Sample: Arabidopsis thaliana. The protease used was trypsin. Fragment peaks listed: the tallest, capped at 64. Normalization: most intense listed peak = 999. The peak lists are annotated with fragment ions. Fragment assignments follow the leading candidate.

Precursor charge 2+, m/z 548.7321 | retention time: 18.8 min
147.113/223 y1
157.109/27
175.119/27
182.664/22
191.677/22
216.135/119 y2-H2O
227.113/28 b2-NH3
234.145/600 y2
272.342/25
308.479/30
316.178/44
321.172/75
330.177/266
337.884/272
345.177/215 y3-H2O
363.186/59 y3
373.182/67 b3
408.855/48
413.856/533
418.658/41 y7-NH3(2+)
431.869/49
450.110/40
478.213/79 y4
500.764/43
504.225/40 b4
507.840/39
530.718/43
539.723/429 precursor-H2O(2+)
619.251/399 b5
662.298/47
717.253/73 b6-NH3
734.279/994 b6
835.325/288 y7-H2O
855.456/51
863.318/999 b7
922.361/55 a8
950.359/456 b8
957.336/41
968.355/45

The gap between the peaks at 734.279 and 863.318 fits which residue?
The spacing of 129.039 matches glutamate (E), whose residue mass is 129.043.

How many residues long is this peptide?
The peptide has 9 residues.

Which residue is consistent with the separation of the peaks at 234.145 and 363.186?
Subtraction gives 129.041, which matches the residue mass of glutamate (E) (129.043).

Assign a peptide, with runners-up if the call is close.
* RSEMDDESK | high, 99%